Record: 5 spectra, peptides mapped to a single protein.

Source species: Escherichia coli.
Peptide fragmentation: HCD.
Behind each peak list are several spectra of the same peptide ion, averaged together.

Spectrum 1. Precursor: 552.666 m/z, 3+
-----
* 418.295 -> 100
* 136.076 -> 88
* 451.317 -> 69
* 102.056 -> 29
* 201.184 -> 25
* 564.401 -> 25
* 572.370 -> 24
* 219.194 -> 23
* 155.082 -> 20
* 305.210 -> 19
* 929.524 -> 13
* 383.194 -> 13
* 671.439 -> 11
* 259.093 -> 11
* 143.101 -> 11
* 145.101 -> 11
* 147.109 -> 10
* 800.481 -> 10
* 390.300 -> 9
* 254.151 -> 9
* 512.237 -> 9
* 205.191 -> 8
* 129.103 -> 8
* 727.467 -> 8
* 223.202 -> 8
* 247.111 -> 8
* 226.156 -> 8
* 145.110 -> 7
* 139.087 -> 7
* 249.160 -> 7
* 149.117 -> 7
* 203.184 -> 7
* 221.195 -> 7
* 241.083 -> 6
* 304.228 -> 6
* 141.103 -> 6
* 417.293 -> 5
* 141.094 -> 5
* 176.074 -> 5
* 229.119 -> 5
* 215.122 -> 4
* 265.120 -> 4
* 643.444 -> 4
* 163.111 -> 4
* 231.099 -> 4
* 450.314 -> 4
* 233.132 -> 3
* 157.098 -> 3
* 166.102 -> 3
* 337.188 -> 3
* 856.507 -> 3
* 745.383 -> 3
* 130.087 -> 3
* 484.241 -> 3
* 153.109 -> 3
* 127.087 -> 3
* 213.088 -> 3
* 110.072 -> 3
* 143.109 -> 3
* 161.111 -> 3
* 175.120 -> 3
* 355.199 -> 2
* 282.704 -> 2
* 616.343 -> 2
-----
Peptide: [+304.2054]-LPGVEEYIK[+304.2054] (confidence 99%)
Peaks accounted for:
-----
* 418.295 -> 100 = b1
* 136.076 -> 88 = imm Y
* 451.317 -> 69 = y1
* 102.056 -> 29 = imm E
* 201.184 -> 25 = none
* 564.401 -> 25 = y2
* 572.370 -> 24 = b3
* 219.194 -> 23 = none
* 155.082 -> 20 = PG internal
* 305.210 -> 19 = tag ion
* 929.524 -> 13 = b6
* 383.194 -> 13 = PGVE internal
* 671.439 -> 11 = b4
* 259.093 -> 11 = EE internal
* 143.101 -> 11 = none
* 145.101 -> 11 = none
* 147.109 -> 10 = none
* 800.481 -> 10 = b5
* 390.300 -> 9 = a1
* 254.151 -> 9 = PGV internal
* 512.237 -> 9 = PGVEE internal
* 205.191 -> 8 = none
* 129.103 -> 8 = GV-CO internal
* 727.467 -> 8 = y3
* 223.202 -> 8 = none
* 247.111 -> 8 = none
* 226.156 -> 8 = none
* 145.110 -> 7 = none
* 139.087 -> 7 = none
* 249.160 -> 7 = none
* 149.117 -> 7 = none
* 203.184 -> 7 = none
* 221.195 -> 7 = none
* 241.083 -> 6 = EE-H2O internal
* 304.228 -> 6 = none
* 141.103 -> 6 = none
* 417.293 -> 5 = none
* 141.094 -> 5 = none
* 176.074 -> 5 = none
* 229.119 -> 5 = VE internal
* 215.122 -> 4 = none
* 265.120 -> 4 = none
* 643.444 -> 4 = a4
* 163.111 -> 4 = none
* 231.099 -> 4 = EE-CO internal
* 450.314 -> 4 = none
* 233.132 -> 3 = none
* 157.098 -> 3 = GV internal
* 166.102 -> 3 = none
* 337.188 -> 3 = none
* 856.507 -> 3 = y4
* 745.383 -> 3 = none
* 130.087 -> 3 = none
* 484.241 -> 3 = none
* 153.109 -> 3 = none
* 127.087 -> 3 = PG-CO internal
* 213.088 -> 3 = none
* 110.072 -> 3 = none
* 143.109 -> 3 = none
* 161.111 -> 3 = none
* 175.120 -> 3 = none
* 355.199 -> 2 = none
* 282.704 -> 2 = y2++
* 616.343 -> 2 = none
-----

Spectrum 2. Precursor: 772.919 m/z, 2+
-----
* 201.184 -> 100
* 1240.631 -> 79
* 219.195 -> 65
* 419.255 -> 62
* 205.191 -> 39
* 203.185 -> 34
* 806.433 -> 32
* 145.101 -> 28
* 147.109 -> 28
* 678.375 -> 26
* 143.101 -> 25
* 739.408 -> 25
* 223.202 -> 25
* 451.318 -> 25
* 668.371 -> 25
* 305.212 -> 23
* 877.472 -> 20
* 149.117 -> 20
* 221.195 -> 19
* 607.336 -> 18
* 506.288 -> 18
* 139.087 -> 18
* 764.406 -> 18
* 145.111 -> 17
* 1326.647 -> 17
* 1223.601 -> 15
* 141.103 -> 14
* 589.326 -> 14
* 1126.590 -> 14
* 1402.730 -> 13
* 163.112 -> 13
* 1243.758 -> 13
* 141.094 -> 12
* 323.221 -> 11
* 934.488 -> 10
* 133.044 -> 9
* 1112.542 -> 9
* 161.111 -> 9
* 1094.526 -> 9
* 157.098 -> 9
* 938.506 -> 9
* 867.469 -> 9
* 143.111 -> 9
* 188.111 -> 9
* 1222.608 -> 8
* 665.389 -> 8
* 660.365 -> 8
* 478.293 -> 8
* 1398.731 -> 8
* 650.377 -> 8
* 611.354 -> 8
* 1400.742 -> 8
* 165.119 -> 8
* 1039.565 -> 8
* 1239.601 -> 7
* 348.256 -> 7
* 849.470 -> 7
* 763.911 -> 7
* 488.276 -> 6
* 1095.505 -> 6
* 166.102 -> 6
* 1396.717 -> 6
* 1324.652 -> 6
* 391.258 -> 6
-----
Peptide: [+304.2054]-NSTAQAGC[+57.0215]K[+304.2054] (confidence 99%)
Peaks accounted for:
-----
* 201.184 -> 100 = none
* 1240.631 -> 79 = none
* 219.195 -> 65 = none
* 419.255 -> 62 = b1
* 205.191 -> 39 = none
* 203.185 -> 34 = none
* 806.433 -> 32 = b5
* 145.101 -> 28 = none
* 147.109 -> 28 = none
* 678.375 -> 26 = b4
* 143.101 -> 25 = none
* 739.408 -> 25 = y4
* 223.202 -> 25 = none
* 451.318 -> 25 = y1
* 668.371 -> 25 = y3
* 305.212 -> 23 = tag ion
* 877.472 -> 20 = b6
* 149.117 -> 20 = none
* 221.195 -> 19 = none
* 607.336 -> 18 = b3
* 506.288 -> 18 = b2
* 139.087 -> 18 = none
* 764.406 -> 18 = p-NH3++
* 145.111 -> 17 = none
* 1326.647 -> 17 = none
* 1223.601 -> 15 = none
* 141.103 -> 14 = none
* 589.326 -> 14 = b3-H2O
* 1126.590 -> 14 = y8
* 1402.730 -> 13 = none
* 163.112 -> 13 = none
* 1243.758 -> 13 = none
* 141.094 -> 12 = none
* 323.221 -> 11 = none
* 934.488 -> 10 = b7
* 133.044 -> 9 = imm C(cam)
* 1112.542 -> 9 = none
* 161.111 -> 9 = none
* 1094.526 -> 9 = b8
* 157.098 -> 9 = none
* 938.506 -> 9 = y6
* 867.469 -> 9 = y5
* 143.111 -> 9 = none
* 188.111 -> 9 = none
* 1222.608 -> 8 = none
* 665.389 -> 8 = none
* 660.365 -> 8 = b4-H2O
* 478.293 -> 8 = a2
* 1398.731 -> 8 = none
* 650.377 -> 8 = a4
* 611.354 -> 8 = y2
* 1400.742 -> 8 = none
* 165.119 -> 8 = none
* 1039.565 -> 8 = y7
* 1239.601 -> 7 = none
* 348.256 -> 7 = none
* 849.470 -> 7 = a6
* 763.911 -> 7 = p-H2O++
* 488.276 -> 6 = b2-H2O
* 1095.505 -> 6 = none
* 166.102 -> 6 = none
* 1396.717 -> 6 = none
* 1324.652 -> 6 = none
* 391.258 -> 6 = a1
-----

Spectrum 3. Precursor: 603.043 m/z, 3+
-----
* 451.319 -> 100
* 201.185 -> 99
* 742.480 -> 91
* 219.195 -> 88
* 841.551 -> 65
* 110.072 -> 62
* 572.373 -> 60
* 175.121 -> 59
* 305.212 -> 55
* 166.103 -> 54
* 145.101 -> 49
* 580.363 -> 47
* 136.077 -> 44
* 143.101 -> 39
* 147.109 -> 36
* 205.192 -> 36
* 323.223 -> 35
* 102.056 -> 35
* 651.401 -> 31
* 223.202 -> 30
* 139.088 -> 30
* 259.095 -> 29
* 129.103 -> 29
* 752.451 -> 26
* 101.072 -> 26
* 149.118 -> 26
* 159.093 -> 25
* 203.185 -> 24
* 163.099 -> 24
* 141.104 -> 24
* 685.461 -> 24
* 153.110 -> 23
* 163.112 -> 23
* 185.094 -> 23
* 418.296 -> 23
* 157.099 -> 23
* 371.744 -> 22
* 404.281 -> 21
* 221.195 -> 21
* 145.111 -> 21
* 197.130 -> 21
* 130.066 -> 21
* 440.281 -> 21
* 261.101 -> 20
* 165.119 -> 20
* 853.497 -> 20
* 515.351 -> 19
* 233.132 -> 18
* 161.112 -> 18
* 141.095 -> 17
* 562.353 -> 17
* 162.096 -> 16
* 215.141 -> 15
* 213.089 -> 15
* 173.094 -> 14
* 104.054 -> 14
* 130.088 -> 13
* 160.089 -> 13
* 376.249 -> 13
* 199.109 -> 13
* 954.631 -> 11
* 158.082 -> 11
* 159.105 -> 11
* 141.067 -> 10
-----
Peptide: [+304.2054]-PLGIGVLTTAEK[+304.2054] (confidence 99%)
Peaks accounted for:
-----
* 451.319 -> 100 = y1
* 201.185 -> 99 = none
* 742.480 -> 91 = b5
* 219.195 -> 88 = none
* 841.551 -> 65 = b6
* 110.072 -> 62 = none
* 572.373 -> 60 = b3
* 175.121 -> 59 = none
* 305.212 -> 55 = tag ion
* 166.103 -> 54 = none
* 145.101 -> 49 = none
* 580.363 -> 47 = y2
* 136.077 -> 44 = none
* 143.101 -> 39 = none
* 147.109 -> 36 = none
* 205.192 -> 36 = none
* 323.223 -> 35 = none
* 102.056 -> 35 = imm E
* 651.401 -> 31 = y3
* 223.202 -> 30 = none
* 139.088 -> 30 = none
* 259.095 -> 29 = none
* 129.103 -> 29 = none
* 752.451 -> 26 = y4
* 101.072 -> 26 = none
* 149.118 -> 26 = none
* 159.093 -> 25 = none
* 203.185 -> 24 = none
* 163.099 -> 24 = none
* 141.104 -> 24 = none
* 685.461 -> 24 = b4
* 153.110 -> 23 = none
* 163.112 -> 23 = none
* 185.094 -> 23 = none
* 418.296 -> 23 = none
* 157.099 -> 23 = none
* 371.744 -> 22 = none
* 404.281 -> 21 = none
* 221.195 -> 21 = none
* 145.111 -> 21 = none
* 197.130 -> 21 = none
* 130.066 -> 21 = none
* 440.281 -> 21 = none
* 261.101 -> 20 = none
* 165.119 -> 20 = none
* 853.497 -> 20 = y5
* 515.351 -> 19 = b2
* 233.132 -> 18 = none
* 161.112 -> 18 = none
* 141.095 -> 17 = none
* 562.353 -> 17 = y2-H2O
* 162.096 -> 16 = none
* 215.141 -> 15 = none
* 213.089 -> 15 = none
* 173.094 -> 14 = none
* 104.054 -> 14 = none
* 130.088 -> 13 = none
* 160.089 -> 13 = none
* 376.249 -> 13 = none
* 199.109 -> 13 = none
* 954.631 -> 11 = b7
* 158.082 -> 11 = none
* 159.105 -> 11 = none
* 141.067 -> 10 = none
-----

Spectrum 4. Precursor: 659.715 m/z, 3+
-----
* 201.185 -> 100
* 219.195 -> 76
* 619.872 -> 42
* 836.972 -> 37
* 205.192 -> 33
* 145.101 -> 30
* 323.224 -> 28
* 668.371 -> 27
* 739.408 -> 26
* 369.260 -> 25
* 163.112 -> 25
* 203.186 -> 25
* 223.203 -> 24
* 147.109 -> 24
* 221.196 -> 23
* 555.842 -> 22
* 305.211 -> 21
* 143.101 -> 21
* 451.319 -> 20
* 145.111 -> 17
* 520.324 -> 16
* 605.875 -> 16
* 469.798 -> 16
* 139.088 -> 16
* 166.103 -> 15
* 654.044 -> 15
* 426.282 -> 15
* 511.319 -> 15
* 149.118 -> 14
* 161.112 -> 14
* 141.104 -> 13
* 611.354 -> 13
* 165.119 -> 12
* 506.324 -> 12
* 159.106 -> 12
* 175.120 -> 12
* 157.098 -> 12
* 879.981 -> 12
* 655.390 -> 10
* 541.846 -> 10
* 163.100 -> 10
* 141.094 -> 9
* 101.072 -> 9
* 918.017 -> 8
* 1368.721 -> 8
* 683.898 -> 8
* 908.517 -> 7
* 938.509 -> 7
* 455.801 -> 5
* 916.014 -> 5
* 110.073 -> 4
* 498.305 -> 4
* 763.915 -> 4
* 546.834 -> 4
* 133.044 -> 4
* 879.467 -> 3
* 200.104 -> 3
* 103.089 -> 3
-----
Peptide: [+304.2054]-K[+304.2054]NSTAQAGC[+57.0215]K[+304.2054] (confidence 99%)
Peaks accounted for:
-----
* 201.185 -> 100 = none
* 219.195 -> 76 = none
* 619.872 -> 42 = b6++
* 836.972 -> 37 = none
* 205.192 -> 33 = none
* 145.101 -> 30 = none
* 323.224 -> 28 = none
* 668.371 -> 27 = y3
* 739.408 -> 26 = y4
* 369.260 -> 25 = b1++
* 163.112 -> 25 = none
* 203.186 -> 25 = none
* 223.203 -> 24 = none
* 147.109 -> 24 = none
* 221.196 -> 23 = none
* 555.842 -> 22 = b5++
* 305.211 -> 21 = tag ion
* 143.101 -> 21 = none
* 451.319 -> 20 = y1
* 145.111 -> 17 = none
* 520.324 -> 16 = b4++
* 605.875 -> 16 = none
* 469.798 -> 16 = b3++
* 139.088 -> 16 = none
* 166.103 -> 15 = none
* 654.044 -> 15 = p-NH3+++
* 426.282 -> 15 = b2++
* 511.319 -> 15 = b4-H2O++
* 149.118 -> 14 = none
* 161.112 -> 14 = none
* 141.104 -> 13 = none
* 611.354 -> 13 = y2
* 165.119 -> 12 = none
* 506.324 -> 12 = none
* 159.106 -> 12 = none
* 175.120 -> 12 = none
* 157.098 -> 12 = none
* 879.981 -> 12 = none
* 655.390 -> 10 = b7++
* 541.846 -> 10 = none
* 163.100 -> 10 = none
* 141.094 -> 9 = none
* 101.072 -> 9 = imm Q
* 918.017 -> 8 = none
* 1368.721 -> 8 = none
* 683.898 -> 8 = b8++
* 908.517 -> 7 = none
* 938.509 -> 7 = y6
* 455.801 -> 5 = none
* 916.014 -> 5 = none
* 110.073 -> 4 = none
* 498.305 -> 4 = none
* 763.915 -> 4 = b9++
* 546.834 -> 4 = b5-H2O++
* 133.044 -> 4 = imm C(cam)
* 879.467 -> 3 = none
* 200.104 -> 3 = none
* 103.089 -> 3 = none
-----

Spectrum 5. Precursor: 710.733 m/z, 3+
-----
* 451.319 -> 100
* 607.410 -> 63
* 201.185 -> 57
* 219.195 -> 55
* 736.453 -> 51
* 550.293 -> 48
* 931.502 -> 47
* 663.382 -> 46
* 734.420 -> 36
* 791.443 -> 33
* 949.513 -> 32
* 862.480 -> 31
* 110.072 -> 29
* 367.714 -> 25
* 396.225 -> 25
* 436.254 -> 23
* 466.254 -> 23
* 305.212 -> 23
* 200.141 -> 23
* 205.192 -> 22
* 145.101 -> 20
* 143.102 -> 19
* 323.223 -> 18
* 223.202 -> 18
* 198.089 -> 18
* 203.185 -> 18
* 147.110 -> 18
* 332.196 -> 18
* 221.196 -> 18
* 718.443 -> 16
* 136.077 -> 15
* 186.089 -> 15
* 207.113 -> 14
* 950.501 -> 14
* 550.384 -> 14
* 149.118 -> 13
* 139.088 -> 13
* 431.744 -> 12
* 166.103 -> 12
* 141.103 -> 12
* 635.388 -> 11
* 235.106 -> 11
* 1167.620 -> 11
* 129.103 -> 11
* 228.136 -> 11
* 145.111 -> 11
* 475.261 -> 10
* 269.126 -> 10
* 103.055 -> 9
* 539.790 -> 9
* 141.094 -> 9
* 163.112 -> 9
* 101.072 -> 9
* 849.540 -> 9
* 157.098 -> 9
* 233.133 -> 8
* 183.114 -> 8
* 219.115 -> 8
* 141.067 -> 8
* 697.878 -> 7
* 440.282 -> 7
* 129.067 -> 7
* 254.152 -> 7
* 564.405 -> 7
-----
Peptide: [+304.2054]-MNIAGASFANIEGVK[+304.2054] (confidence 99%)
Peaks accounted for:
-----
* 451.319 -> 100 = y1
* 607.410 -> 63 = y3
* 201.185 -> 57 = none
* 219.195 -> 55 = none
* 736.453 -> 51 = y4
* 550.293 -> 48 = b2
* 931.502 -> 47 = b7-H2O
* 663.382 -> 46 = b3
* 734.420 -> 36 = b4
* 791.443 -> 33 = b5
* 949.513 -> 32 = b7
* 862.480 -> 31 = b6
* 110.072 -> 29 = none
* 367.714 -> 25 = none
* 396.225 -> 25 = none
* 436.254 -> 23 = b1
* 466.254 -> 23 = none
* 305.212 -> 23 = tag ion
* 200.141 -> 23 = NI-CO internal
* 205.192 -> 22 = none
* 145.101 -> 20 = none
* 143.102 -> 19 = none
* 323.223 -> 18 = none
* 223.202 -> 18 = none
* 198.089 -> 18 = none
* 203.185 -> 18 = none
* 147.110 -> 18 = none
* 332.196 -> 18 = none
* 221.196 -> 18 = none
* 718.443 -> 16 = y4-H2O
* 136.077 -> 15 = none
* 186.089 -> 15 = AN internal
* 207.113 -> 14 = SF-CO internal
* 950.501 -> 14 = b7 13C
* 550.384 -> 14 = y2
* 149.118 -> 13 = none
* 139.088 -> 13 = none
* 431.744 -> 12 = none
* 166.103 -> 12 = none
* 141.103 -> 12 = none
* 635.388 -> 11 = a3
* 235.106 -> 11 = SF internal
* 1167.620 -> 11 = b9
* 129.103 -> 11 = GV-CO internal
* 228.136 -> 11 = NI internal
* 145.111 -> 11 = none
* 475.261 -> 10 = none
* 269.126 -> 10 = none
* 103.055 -> 9 = none
* 539.790 -> 9 = none
* 141.094 -> 9 = none
* 163.112 -> 9 = none
* 101.072 -> 9 = AG-CO internal
* 849.540 -> 9 = y5
* 157.098 -> 9 = GV internal
* 233.133 -> 8 = none
* 183.114 -> 8 = none
* 219.115 -> 8 = FA internal
* 141.067 -> 8 = none
* 697.878 -> 7 = none
* 440.282 -> 7 = none
* 129.067 -> 7 = AG internal
* 254.152 -> 7 = none
* 564.405 -> 7 = none
-----

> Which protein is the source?
Selenide, water dikinase (selD, P16456).

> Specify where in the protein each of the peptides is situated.
KNSTAQAGCK (164-173), NSTAQAGCK (165-173), PLGIGVLTTAEK (179-190), MNIAGASFANIEGVK (209-223), LPGVEEYIK (258-266).

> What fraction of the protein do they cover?
They cover 13% of the protein, 46 of its 347 residues.